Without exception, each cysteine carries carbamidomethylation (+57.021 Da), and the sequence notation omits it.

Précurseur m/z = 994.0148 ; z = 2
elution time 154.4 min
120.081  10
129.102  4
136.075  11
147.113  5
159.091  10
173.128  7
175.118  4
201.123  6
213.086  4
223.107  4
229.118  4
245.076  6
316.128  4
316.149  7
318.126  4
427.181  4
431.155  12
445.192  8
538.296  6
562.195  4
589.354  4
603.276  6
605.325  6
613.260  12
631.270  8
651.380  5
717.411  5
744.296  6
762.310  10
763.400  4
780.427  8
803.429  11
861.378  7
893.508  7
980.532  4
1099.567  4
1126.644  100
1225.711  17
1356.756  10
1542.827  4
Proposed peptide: unassigned

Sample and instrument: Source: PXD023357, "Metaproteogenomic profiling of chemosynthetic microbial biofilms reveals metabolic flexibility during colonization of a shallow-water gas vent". Sample details: organism: microbial mat metagenome (Epsilon- and Gammaproteobacteria); material: filamentous microbial biofilm; setting: shallow-water marine gas vent, about 3 m depth; extract: total protein, Laemmli buffer and urea, in-gel trypsin digest; method: label-free nanoLC-MS/MS, C18, Q Exactive HF, data-dependent acquisition. The peptides result from digestion with trypsin.